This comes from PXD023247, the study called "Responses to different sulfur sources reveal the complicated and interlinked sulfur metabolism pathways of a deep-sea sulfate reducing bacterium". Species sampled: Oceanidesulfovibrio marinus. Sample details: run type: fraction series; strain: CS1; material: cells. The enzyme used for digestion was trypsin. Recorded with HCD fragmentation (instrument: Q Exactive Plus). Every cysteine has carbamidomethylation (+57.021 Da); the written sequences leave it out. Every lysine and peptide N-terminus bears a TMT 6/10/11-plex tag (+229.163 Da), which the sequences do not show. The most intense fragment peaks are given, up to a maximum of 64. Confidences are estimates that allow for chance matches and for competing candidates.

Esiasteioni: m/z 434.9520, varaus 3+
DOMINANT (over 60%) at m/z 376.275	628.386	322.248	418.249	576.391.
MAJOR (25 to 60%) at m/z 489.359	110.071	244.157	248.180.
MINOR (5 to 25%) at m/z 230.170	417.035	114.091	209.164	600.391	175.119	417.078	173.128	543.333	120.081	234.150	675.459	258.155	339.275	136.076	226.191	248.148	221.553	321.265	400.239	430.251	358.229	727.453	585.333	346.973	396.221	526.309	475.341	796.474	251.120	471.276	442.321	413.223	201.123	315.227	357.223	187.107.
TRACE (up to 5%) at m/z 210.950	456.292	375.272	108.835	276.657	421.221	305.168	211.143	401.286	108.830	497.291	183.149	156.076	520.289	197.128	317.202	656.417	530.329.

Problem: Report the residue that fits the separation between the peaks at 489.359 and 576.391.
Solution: Gap: 87.032 | Match: serine (S) | Residue mass: 87.032

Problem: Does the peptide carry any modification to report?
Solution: No, nothing to report.

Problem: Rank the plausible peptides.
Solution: STPIVSLK (near certain)

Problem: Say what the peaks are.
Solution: 376.275 y1 | 489.359 y2 | 576.391 y3 | 675.459 y4 | 317.202 b1 | 418.249 b2 | 628.386 b4 | 727.453 b5 | 400.239 b2-H2O | 497.291 b3-H2O | 796.474 b6-H2O | 600.391 a4 | 230.170 tag ion

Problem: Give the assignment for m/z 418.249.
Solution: That peak, m/z 418.249, is b2: the first 2 residues (ST), charge 1+.

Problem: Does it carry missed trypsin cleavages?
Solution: The peptide contains none.

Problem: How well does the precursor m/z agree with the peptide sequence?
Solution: The m/z calculates to 434.9514, so the error is +1.3 ppm.

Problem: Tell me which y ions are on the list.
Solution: y1, y2, y3 and y4.